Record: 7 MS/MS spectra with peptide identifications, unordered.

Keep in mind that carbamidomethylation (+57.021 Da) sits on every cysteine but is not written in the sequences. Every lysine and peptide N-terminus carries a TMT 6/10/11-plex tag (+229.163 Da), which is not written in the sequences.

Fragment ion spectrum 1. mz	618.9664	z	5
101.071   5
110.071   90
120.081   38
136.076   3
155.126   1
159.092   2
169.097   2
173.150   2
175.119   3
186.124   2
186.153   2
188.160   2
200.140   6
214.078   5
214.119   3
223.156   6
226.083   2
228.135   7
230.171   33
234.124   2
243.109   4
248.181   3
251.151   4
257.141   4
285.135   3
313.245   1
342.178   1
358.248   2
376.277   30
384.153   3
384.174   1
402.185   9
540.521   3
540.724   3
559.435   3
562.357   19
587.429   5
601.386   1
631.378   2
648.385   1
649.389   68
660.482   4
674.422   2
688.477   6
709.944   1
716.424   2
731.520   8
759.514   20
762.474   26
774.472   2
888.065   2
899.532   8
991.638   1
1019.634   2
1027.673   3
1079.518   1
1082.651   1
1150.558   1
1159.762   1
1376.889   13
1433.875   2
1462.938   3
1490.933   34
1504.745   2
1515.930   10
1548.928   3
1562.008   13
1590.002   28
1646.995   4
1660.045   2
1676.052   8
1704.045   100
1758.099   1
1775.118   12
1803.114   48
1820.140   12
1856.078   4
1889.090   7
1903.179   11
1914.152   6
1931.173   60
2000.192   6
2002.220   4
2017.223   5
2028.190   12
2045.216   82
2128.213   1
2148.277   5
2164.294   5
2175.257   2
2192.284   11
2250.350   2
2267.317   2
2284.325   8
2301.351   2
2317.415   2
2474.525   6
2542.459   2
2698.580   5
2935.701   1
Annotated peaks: y1 +K = 376.277, y2 +W = 562.357, y3 +S = 649.389, y4 +I = 762.474, y5 +H = 899.532, b1 +K = 587.429, b2 +T = 688.477, b3 +A = 759.514, b5 +PY = 1019.634, b6 +K = 1376.889, b7 +N = 1490.933, b8 +V = 1590.002, b9 +N = 1704.045, b10 +V = 1803.114, b11 +Q = 1931.173, b12 +N = 2045.216, b13 +F = 2192.284, y3-H2O = 631.378, b11-NH3 = 1914.152, b12-NH3 = 2028.190, b13-NH3 = 2175.257, a1 = 559.435, a2 = 660.482, a3 = 731.520, a5 = 991.638, a7 = 1462.938, a8 = 1562.008, a9 = 1676.052, a10 = 1775.118, a11 = 1903.179, a12 = 2017.223, a13 = 2164.294, int AP = 169.097, int NV-CO = 186.124, int VQ-CO = 200.140, int NV = 214.119, int HI-CO = 223.156, int VQ = 228.135, int QN = 243.109, int HI = 251.151, int FH-CO = 257.141, int FH = 285.135, int NVQ = 342.178, immonium Q = 101.071, immonium H = 110.071, immonium F = 120.081, immonium Y = 136.076, immonium W = 159.092, cleaved tag = 230.171
Putative IDs:
* KTAPYKNVNVQNFHISWK (confidence 99%)
Mods: only the fixed ones
Chemical formula: C133[13C]16H232N32[15N]4O34
Species: Homo sapiens
Measured neutral mass: 3089.796 Da

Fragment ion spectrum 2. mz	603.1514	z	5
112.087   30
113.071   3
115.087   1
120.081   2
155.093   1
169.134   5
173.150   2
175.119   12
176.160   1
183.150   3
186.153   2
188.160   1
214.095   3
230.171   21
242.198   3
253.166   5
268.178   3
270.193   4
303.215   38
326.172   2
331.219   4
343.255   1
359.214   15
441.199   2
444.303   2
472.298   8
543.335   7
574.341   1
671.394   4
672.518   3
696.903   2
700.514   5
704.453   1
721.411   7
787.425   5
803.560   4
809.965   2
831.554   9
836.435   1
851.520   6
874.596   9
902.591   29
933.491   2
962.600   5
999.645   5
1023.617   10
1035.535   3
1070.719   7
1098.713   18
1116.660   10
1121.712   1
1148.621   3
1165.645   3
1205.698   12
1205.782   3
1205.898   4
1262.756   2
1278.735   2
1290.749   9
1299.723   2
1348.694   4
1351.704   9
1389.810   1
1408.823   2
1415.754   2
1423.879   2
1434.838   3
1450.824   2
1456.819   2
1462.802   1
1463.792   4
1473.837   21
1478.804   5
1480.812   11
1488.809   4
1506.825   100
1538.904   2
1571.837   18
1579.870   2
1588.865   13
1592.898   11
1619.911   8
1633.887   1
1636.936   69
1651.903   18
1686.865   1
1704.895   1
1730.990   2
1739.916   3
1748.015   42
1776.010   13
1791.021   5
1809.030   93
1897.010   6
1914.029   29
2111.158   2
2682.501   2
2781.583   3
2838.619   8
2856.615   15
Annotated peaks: y1 +R = 175.119, y8 = 1116.660, y11 +SNR = 1473.837, y12 +D = 1588.865, y15 +PLD = 1914.029, b1 +L = 343.255, b2 +K = 700.514, b3 +M = 831.554, b4 +A = 902.591, b5 +P = 999.645, b6 +V = 1098.713, b9 +PLD = 1423.879, b10 +D = 1538.904, y11-NH3 = 1456.819, y12-NH3 = 1571.837, y13-NH3 = 1686.865, y15-NH3 = 1897.010, a2 = 672.518, a3 = 803.560, a4 = 874.596, a6 = 1070.719, int PLD = 326.172, int PLDD = 441.199, int TKD = 574.341, immonium R-NH3 = 112.087, cleaved tag = 230.171
Putative IDs:
* LKMAPVPLDDSNRPASLTKDR (confidence 99%)
Mods: only the fixed ones
Chemical formula: C123[13C]12H230N33[15N]3O38S
Species: Homo sapiens
Measured neutral mass: 3010.721 Da

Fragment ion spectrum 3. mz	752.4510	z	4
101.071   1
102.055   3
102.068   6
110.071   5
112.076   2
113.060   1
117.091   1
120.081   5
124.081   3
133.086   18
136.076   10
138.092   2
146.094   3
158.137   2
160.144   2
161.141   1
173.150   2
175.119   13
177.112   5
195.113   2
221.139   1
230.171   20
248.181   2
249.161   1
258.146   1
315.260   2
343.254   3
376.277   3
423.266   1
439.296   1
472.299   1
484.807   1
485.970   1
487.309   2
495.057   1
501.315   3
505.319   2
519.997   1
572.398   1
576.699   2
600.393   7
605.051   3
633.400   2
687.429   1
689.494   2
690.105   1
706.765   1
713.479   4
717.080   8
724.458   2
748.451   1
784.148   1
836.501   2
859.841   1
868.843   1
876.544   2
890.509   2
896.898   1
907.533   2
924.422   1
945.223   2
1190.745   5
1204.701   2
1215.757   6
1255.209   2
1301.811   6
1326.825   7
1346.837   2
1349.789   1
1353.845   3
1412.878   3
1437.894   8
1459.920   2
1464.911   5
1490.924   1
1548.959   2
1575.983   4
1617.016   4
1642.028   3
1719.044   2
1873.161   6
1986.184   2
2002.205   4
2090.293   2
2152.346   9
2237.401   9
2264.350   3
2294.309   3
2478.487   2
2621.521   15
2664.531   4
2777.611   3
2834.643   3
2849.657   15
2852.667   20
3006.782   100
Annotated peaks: y1 +R = 175.119, y4 +NVI = 501.315, y7 +FLE = 890.509, y9 +KV = 1346.837, y10 +L = 1459.920, y14 = 1873.161, y15 +E = 2002.205, y17 +YE = 2294.309, y20³⁺ +GLI = 859.841, y21 +S = 2664.531, b1 +I = 343.254, b3 +SG = 487.309, b4 +L = 600.393, b5 +I = 713.479, b6 +Y = 876.544, b16 = 2264.350, a1 = 315.260, a4 = 572.398, p = 3006.782, immonium E = 102.055, immonium F = 120.081, immonium Y = 136.076, cleaved tag = 230.171
Putative IDs:
* ISGLIYEETRGVLKVFLENVIR (confidence 99%)
Mods: only the fixed ones
Chemical formula: C133[13C]8H234N32[15N]2O37
Species: Homo sapiens
Measured neutral mass: 3005.775 Da

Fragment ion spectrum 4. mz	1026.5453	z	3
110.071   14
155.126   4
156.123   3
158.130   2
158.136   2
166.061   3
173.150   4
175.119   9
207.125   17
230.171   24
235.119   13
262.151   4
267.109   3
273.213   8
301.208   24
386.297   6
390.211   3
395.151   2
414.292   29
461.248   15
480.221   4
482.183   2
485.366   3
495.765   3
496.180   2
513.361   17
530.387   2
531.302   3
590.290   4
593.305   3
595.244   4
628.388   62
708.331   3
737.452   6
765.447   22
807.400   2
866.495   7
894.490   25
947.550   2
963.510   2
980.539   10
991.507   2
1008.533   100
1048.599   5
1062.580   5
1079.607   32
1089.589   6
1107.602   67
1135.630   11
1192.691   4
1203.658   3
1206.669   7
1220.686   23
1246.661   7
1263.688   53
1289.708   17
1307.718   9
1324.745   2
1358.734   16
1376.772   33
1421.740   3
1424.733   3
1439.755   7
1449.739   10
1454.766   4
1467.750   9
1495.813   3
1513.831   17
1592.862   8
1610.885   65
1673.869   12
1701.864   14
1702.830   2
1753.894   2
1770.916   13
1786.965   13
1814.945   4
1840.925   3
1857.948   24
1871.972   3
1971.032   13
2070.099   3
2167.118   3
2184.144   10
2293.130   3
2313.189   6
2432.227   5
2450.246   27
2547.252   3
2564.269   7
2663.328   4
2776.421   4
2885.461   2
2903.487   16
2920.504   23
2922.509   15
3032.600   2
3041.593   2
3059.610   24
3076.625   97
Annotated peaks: y1 +R = 175.119, y2 +S = 262.151, y3 +Q = 390.211, y4 +A = 461.248, y5 +E = 590.290, y6 +K = 947.550, y7 +T = 1048.599, y8 +S = 1135.630, y9 +A = 1206.669, y10 +G = 1263.688, y11 +L = 1376.772, y12 +H = 1513.831, y13 +P = 1610.885, y14 +C = 1770.916, y15 +S = 1857.948, y16 +I = 1971.032, y17 +V = 2070.099, y18 +N = 2184.144, y19 +E = 2313.189, y20 +H = 2450.246, b1 +A = 301.208, b2 +L = 414.292, b3 +V = 513.361, b4 +D = 628.388, b5 +H = 765.447, b6 +E = 894.490, b7 +N = 1008.533, b8 +V = 1107.602, b9 +I = 1220.686, b10 +S = 1307.718, b11 +C = 1467.750, b13 +PH = 1701.864, b14 +L = 1814.945, b15 +G = 1871.972, y10-NH3 = 1246.661, y12-H2O = 1495.813, y13-H2O = 1592.862, y14-NH3 = 1753.894, y15-NH3 = 1840.925, y18-NH3 = 2167.118, y20-H2O = 2432.227, y21-H2O = 2547.252, b7-NH3 = 991.507, b7-H2O²⁺ = 495.765, b8-H2O = 1089.589, b9-NH3 = 1203.658, b10-H2O = 1289.708, b11-H2O = 1449.739, a1 = 273.213, a2 = 386.297, a3 = 485.366, a5 = 737.452, a6 = 866.495, a7 = 980.539, a8 = 1079.607, a9 = 1192.691, a11 = 1439.755, a13 = 1673.869, int PH-CO = 207.125, int PH = 235.119, int HE = 267.109, int CPH = 395.151, int HENV = 480.221, int SCPH = 482.183, int DHEN = 496.180, immonium H = 110.071, cleaved tag = 230.171
Putative IDs:
* ALVDHENVISCPHLGASTKEAQSR (confidence 99%)
Mods: only the fixed ones
Chemical formula: C125[13C]8H219N37[15N]2O42S
Species: Homo sapiens
Measured neutral mass: 3076.614 Da

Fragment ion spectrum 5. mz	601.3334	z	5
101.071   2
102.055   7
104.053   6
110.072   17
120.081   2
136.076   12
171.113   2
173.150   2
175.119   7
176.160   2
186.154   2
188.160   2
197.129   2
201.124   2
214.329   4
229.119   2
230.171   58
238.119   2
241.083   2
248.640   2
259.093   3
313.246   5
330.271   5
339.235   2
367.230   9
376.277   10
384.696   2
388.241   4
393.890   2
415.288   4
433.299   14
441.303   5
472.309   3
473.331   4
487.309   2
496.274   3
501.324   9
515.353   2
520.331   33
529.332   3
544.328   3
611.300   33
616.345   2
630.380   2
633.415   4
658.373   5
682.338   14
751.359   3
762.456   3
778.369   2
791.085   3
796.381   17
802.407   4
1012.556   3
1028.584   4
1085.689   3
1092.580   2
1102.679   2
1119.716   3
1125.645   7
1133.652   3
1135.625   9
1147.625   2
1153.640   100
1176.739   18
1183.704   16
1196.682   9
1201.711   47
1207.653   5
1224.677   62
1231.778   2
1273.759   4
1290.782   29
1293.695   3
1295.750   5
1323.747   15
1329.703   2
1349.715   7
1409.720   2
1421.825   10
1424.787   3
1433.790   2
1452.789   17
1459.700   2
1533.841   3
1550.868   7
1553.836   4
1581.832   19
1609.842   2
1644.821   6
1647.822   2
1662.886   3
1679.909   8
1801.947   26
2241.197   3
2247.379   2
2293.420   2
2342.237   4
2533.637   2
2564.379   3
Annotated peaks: y1 +K = 376.277, y2 +G = 433.299, y3 +S = 520.331, y4 +I = 633.415, y5 +E = 762.456, y6 +K = 1119.716, y7 +G = 1176.739, y8 +N = 1290.782, y9 +M = 1421.825, y10 +E = 1550.868, y11 +E = 1679.909, y16²⁺ = 1196.682, b1 +H = 367.230, b2 +E = 496.274, b2²⁺ = 248.640, b3 +D = 611.300, b4 +A = 682.338, b5 +N = 796.381, b6 +K = 1153.640, b7 +A = 1224.677, b8 +V = 1323.747, b9 +E = 1452.789, b10 +E = 1581.832, b14 = 2241.197, y2-H2O = 415.288, y8-NH3 = 1273.759, y10-NH3 = 1533.841, y11-NH3 = 1662.886, b5-H2O = 778.369, b6-H2O = 1135.625, b7-NH3 = 1207.653, a1 = 339.235, a6 = 1125.645, a8 = 1295.750, a9 = 1424.787, a10 = 1553.836, int AV = 171.113, int IS = 201.124, int VE = 229.119, int EE-H2O = 241.083, int EE = 259.093, int NK = 472.309, int KE = 487.309, int NGK = 529.332, int GKE = 544.328, int DANK = 658.373, immonium E = 102.055, immonium M = 104.053, immonium H = 110.072, cleaved tag = 230.171
Putative IDs:
* HEDANKAVEEMNGKEISGK (confidence 99%)
Mods: only the fixed ones
Chemical formula: C117[13C]16H220N30[15N]4O41S
Species: Homo sapiens
Measured neutral mass: 3001.631 Da

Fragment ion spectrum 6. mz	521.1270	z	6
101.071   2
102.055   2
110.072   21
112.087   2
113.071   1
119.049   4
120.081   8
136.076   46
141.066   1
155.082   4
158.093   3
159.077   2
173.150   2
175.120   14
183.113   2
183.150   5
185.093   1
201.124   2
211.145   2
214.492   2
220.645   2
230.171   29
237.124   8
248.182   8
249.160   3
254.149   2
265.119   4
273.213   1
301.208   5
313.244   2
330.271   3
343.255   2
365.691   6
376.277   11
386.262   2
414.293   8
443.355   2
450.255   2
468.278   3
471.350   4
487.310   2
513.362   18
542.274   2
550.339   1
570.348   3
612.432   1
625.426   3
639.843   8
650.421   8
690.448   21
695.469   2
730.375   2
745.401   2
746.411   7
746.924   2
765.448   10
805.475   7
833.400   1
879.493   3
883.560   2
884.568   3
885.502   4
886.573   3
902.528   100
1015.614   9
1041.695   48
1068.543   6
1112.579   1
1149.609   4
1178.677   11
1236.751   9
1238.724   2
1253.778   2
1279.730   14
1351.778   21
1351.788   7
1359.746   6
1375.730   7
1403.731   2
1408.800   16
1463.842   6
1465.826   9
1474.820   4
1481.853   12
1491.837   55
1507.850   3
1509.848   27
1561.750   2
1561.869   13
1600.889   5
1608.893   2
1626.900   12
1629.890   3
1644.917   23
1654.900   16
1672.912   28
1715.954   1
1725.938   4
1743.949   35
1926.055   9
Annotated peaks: y1 +R = 175.120, y4 +KTG = 690.448, y5 +D = 805.475, y6 +P = 902.528, y7 +I = 1015.614, y8 +Y = 1178.677, y9 +T = 1279.730, b1 +A = 301.208, b2 +I = 414.293, b3 +V = 513.362, b4 +H = 650.421, b5 +D = 765.448, b6 +N = 879.493, b7 +K = 1236.751, b8 +D = 1351.778, b9 +G = 1408.800, b10 +T = 1509.848, b11 +Y = 1672.912, b12 +A = 1743.949, y1-NH3 = 158.093, y6-NH3 = 885.502, b10-H2O = 1491.837, b11-H2O = 1654.900, b12-H2O = 1725.938, b14-H2O = 1926.055, a1 = 273.213, a10 = 1481.853, a11 = 1644.917, a12 = 1715.954, int GT-H2O = 141.066, int GT = 159.077, int VT-H2O = 183.113, int IP-CO = 183.150, int VT = 201.124, int IP = 211.145, int TY-CO = 237.124, int TY = 265.119, int PDK = 570.348, immonium H = 110.072, immonium R-NH3 = 112.087, immonium Y = 136.076, cleaved tag = 230.171
Putative IDs:
* AIVHDNKDGTYAVTYIPDKTGR (confidence 99%)
Mods: only the fixed ones
Chemical formula: C131[13C]12H228N33[15N]3O41
Species: Homo sapiens
Measured neutral mass: 3120.718 Da

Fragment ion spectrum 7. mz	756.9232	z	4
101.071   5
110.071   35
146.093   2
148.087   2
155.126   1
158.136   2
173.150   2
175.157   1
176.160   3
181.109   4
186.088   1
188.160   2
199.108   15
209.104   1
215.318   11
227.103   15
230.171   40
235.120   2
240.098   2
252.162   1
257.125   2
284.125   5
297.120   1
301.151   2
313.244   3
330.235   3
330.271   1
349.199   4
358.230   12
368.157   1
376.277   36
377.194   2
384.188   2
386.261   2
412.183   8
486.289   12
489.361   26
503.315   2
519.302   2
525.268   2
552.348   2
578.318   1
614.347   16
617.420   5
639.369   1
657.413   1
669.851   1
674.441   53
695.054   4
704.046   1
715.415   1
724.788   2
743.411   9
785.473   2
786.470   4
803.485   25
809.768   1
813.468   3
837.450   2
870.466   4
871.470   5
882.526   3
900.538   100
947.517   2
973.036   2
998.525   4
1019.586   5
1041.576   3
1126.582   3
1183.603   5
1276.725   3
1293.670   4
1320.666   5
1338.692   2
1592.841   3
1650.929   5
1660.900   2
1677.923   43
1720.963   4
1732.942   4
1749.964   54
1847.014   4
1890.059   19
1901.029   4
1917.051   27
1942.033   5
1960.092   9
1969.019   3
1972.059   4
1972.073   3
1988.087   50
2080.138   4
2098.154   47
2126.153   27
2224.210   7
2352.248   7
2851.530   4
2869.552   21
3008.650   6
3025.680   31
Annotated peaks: y1 +K = 376.277, y2 +L = 489.361, y3 +Q = 617.420, y4 +G = 674.441, y5 +E = 803.485, y6 +P = 900.538, y7²⁺ +H = 519.302, y10 +PAA = 1276.725, b1 +Q = 358.230, b2 +Q = 486.289, b3 +Q = 614.347, b5 +QQ = 870.466, b6 +Q = 998.525, b7 +Q = 1126.582, b8 +G = 1183.603, b9 +H = 1320.666, b10 +K = 1677.923, b13 +APA = 1917.051, b14 +A = 1988.087, y4-NH3 = 657.413, y5-H2O = 785.473, y6-H2O = 882.526, y7-H2O = 1019.586, b10-NH3 = 1660.900, a1 = 330.235, a14 = 1960.092, int AH-CO = 181.109, int QG = 186.088, int PE-CO = 199.108, int AH = 209.104, int PE = 227.103, int HP = 235.120, int QQ = 257.125, int PEG = 284.125, int PAAH = 377.194, int PEGQ = 412.183, int PEGQL = 525.268, int GHK = 552.348, immonium Q = 101.071, immonium H = 110.071, cleaved tag = 230.171
Putative IDs:
* QQQQQQQGHKAPAAHPEGQLK (confidence 99%)
Mods: only the fixed ones
Chemical formula: C122[13C]12H217N38[15N]3O38
Species: Homo sapiens
Measured neutral mass: 3023.664 Da

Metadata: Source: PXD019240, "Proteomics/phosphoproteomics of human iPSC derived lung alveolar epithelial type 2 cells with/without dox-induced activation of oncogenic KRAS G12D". Source organism: Homo sapiens. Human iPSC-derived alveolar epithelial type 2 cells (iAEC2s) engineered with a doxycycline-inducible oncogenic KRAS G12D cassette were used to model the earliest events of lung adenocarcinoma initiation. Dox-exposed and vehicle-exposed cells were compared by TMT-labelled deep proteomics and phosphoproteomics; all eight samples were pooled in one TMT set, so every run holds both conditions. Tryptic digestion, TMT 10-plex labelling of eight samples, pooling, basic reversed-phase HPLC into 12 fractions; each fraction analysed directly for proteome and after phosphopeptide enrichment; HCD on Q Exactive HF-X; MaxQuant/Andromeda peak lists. The protease here was trypsin. The data come from Q Exactive HF-X. The software merged each recognised isotope cluster into one peak at charge 1.